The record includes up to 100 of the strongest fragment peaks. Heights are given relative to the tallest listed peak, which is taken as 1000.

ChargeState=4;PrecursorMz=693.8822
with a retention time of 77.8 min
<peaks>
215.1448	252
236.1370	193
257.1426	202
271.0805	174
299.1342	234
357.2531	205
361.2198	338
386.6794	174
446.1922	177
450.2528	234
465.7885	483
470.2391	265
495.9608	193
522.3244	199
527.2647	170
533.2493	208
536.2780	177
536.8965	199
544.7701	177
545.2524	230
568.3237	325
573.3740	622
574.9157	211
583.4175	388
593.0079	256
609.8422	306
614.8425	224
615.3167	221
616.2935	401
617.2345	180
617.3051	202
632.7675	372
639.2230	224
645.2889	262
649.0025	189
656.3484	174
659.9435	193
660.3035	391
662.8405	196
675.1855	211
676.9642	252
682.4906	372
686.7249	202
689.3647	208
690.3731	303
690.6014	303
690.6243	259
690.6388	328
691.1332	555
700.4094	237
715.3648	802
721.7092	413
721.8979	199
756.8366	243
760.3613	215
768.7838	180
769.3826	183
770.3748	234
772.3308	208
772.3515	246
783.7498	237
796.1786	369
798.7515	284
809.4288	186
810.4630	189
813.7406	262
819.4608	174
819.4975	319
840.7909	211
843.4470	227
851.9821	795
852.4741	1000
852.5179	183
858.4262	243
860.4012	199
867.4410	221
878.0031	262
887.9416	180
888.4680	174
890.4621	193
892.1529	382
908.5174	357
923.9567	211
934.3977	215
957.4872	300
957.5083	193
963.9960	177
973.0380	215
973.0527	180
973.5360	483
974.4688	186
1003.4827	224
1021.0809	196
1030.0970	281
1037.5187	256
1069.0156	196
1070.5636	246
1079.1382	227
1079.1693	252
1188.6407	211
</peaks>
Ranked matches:
#1 VAESTQVLELPFKGDDITM(ox)VLILPK (90%)
Modifications: oxidation on M19; Formula: C126H210N28O39S; Theoretical neutral mass: 2771.5031 Da; Precursor error: -1.2 ppm; Matched intensity: 26%; Bonds covered: 11 of 24; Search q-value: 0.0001; Protein's organism: Bos taurus; Observed mass: 2771.500 Da
Explained peaks: {"357.2531": "y3", "583.4175": "y5", "682.4906": "y6", "465.7885": "y8++", "522.3244": "y9++", "851.9821": "y15++", "568.3237": "y15+++", "908.5174": "y16++", "973.0380": "y17++", "686.7249": "y18+++", "616.2935": "b6", "715.3648": "b7", "957.4872": "b9", "1070.5636": "b10", "721.8979": "b13++", "1021.0809": "y18-NH3++", "963.9960": "b18-NH3++", "1037.5187": "b19-NH3++", "660.3035": "internal-PFKGDD", "973.5360": "y17++ isotope"}

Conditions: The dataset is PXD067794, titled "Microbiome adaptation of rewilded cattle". The biological source of the sample is Bos taurus. Conditions of this sample: material: feces; setting: rewilded free-ranging herd, forest and coastal foraging; extract: microbial cell protein, in-gel tryptic digest. Proteolysis: trypsin. What were the spectra measured on? timsTOF Pro.